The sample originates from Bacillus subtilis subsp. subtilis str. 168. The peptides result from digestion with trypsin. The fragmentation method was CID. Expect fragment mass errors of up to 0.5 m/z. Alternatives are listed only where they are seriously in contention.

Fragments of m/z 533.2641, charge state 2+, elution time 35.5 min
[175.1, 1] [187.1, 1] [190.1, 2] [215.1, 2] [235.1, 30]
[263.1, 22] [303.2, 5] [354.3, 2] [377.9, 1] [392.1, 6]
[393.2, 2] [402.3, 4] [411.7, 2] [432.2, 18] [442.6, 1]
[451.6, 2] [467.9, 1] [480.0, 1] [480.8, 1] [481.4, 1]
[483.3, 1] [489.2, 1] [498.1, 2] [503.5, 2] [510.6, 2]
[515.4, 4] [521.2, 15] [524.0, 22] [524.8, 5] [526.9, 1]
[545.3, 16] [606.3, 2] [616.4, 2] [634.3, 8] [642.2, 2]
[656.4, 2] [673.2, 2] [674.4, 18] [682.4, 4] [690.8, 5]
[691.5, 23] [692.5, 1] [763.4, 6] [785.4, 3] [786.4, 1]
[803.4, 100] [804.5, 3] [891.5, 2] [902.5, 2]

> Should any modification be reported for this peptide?
No modifications to list.

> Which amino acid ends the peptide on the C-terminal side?
Arginine [R].

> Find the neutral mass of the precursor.
1064.514 Da, found by subtracting 1.00728 from the m/z and multiplying the difference by 2.

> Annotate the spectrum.
303.2 = y2, 432.2 = y3, 545.3 = y4, 674.4 = y5, 803.4 = y6, 402.3 = y6++, 902.5 = y7, 263.1 = b2, 392.1 = b3, 521.2 = b4, 634.3 = b5, 763.4 = b6, 891.5 = b7, 785.4 = y6-H2O, 616.4 = b5-H2O, 235.1 = a2, 606.3 = a5, 524.0 = p-H2O++, 393.2 = b3 isotope, 804.5 = y6 isotope

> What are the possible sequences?
YVEEIEQR (0.99)